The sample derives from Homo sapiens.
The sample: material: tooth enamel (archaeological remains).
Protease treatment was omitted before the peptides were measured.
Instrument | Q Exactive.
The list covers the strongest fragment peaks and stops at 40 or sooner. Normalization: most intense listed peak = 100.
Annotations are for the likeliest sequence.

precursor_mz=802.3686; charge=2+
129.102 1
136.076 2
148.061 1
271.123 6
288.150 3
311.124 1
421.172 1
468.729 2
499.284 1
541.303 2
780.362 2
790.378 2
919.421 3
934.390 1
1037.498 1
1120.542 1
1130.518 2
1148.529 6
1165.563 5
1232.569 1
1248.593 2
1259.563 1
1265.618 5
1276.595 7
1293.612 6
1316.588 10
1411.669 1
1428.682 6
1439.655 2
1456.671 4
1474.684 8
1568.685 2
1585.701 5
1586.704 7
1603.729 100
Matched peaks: {"1603.729": "precursor", "1316.588": "y10", "1276.595": "b10-NH3", "1293.612": "b10", "1148.529": "b9-NH3", "1428.682": "a11", "271.123": "b2-NH3", "1265.618": "a10", "1165.563": "b9", "1456.671": "b11", "288.150": "b2", "919.421": "b7-NH3", "790.378": "b6-NH3", "136.076": "imm(Y)", "1439.655": "b11-NH3", "468.729": "b7²⁺", "541.303": "b4", "934.390": "y7", "311.124": "y2", "1037.498": "b8", "421.172": "y3-H2O", "148.061": "y1"}
Sequence: MRPREHETQQYE
Estimated confidence: confident, 99%
Modified residues: none
Theoretical neutral mass: 1602.7209 Da
Precursor error: +1.1 ppm
Share of listed intensity explained: 83%
From protein: Ameloblastin (AMBN, Q9NP70)
Position in protein: 89-100
Order not shown by the fragments: M1-R2, P3-R4, H6-E7